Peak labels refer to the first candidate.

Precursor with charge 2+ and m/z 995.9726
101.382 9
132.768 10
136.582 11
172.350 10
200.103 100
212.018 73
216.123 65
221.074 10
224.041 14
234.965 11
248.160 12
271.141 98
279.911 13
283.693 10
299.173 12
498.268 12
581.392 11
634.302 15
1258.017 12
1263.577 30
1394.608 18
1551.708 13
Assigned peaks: b2 = 200.103, b3 = 271.141, y12 = 1263.577, y13 = 1394.608, y5 = 634.302, b6 = 498.268, y2 = 248.160, int(QAV) = 299.173
Possible sequences:
#1 AQAVAGVMGGAESEVQE(me)DTK (25%)
#2 AQAVAGVMGGAESEVQED(me)TK (15%)
Positional isomers that this scan does not fully resolve.
Precursor neutral mass: 1989.931 Da

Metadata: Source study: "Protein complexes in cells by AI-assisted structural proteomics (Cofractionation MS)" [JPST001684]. Sample from Bacillus subtilis subsp. subtilis str. 168. Sample conditions: strain: 168. Proteins were subjected to digestion with trypsin. For these measurements the instrument was Q Exactive.